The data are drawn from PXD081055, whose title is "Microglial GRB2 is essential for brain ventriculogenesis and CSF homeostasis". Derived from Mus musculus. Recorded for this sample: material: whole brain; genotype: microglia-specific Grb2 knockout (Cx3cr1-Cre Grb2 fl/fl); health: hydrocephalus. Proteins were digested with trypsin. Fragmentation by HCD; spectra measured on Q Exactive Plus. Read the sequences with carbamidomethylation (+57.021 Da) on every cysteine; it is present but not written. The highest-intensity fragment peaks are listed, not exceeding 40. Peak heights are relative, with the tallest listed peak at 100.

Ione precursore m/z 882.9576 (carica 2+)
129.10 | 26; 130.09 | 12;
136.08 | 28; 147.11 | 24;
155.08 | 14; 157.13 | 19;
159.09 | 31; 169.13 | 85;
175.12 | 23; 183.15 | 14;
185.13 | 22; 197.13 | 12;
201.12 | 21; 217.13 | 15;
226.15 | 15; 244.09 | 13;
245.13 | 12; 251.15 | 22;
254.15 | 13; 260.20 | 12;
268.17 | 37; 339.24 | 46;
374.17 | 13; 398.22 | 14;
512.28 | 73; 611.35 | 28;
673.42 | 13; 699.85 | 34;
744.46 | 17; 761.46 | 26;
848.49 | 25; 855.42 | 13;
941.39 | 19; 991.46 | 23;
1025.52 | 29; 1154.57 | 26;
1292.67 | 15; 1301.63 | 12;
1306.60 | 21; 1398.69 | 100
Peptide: LGPVPFEGLEDVPNGPK
Confidence: highly likely
Mods: none
Calculated monoisotopic mass: 1763.9094 Da
Cleavages seen: 9 of 16
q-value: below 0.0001
Species: Mus musculus
Precursor neutral mass: 1763.901 Da
Residues whose order the peaks leave open: L1-P3, G8-L9, E10-D11, P13-P16
Interpreted peaks: 129.10 -> y1-18, 130.09 -> y1-17, 147.11 -> y1, 226.15 -> y2-18, 254.15 -> int. GPV, 268.17 -> b3, 374.17 -> int. PFE, 512.28 -> y5, 611.35 -> b6, 699.85 -> y13^2, 855.42 -> y8, 1025.52 -> y10, 1154.57 -> b11, 1301.63 -> y12, 1398.69 -> y13